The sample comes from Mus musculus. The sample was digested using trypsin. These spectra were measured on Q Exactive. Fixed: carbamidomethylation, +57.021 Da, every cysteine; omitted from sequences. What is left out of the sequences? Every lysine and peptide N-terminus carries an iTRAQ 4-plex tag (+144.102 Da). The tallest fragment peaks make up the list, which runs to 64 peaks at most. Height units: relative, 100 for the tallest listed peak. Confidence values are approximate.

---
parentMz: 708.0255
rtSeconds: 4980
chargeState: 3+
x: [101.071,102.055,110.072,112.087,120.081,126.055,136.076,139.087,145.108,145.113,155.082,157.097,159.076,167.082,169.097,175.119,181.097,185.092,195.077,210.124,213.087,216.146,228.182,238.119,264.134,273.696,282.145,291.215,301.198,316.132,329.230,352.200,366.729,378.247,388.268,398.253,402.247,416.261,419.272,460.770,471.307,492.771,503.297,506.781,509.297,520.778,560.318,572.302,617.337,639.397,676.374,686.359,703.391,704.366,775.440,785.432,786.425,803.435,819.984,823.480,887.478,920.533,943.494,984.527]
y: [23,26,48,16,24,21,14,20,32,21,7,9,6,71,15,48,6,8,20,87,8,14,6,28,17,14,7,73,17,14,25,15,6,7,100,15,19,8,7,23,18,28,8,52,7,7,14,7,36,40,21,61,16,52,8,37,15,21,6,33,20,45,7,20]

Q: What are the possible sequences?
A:
* ALSSGGSVAS[+79.9663]PPPSPAM[+15.9949]PK, high

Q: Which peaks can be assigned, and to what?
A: 145.108 intact tag, 216.146 b1+, 264.134 int PPS-H2O, 282.145 int PPS, 291.215 y1+, 316.132 int PAM[+15.9949], 329.230 b2+, 352.200 y5++, 388.268 y2+, 398.253 b3-H2O+, 416.261 b3+, 460.770 y8-CH4SO++, 471.307 y3-CH4SO+, 492.771 y8++, 503.297 b4+, 560.318 b5+, 617.337 b6+, 639.397 y5-CH4SO+, 676.374 a7+, 686.359 b7-H2O+, 703.391 y5+, 704.366 b7+, 775.440 a8+, 785.432 b8-H2O+, 803.435 b8+, 823.480 y7-CH4SO+, 887.478 y7+, 920.533 y8-CH4SO+, 943.494 b10-H3PO4+, 984.527 y8+

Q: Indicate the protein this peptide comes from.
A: GRB10-interacting GYF protein 1 (Gigyf1, Q99MR1), residues 15 to 33.

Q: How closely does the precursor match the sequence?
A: The calculated m/z is 708.0213, so the error is +5.9 ppm.

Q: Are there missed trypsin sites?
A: Zero.

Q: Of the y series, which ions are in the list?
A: y1, y2, y5, y7 and y8.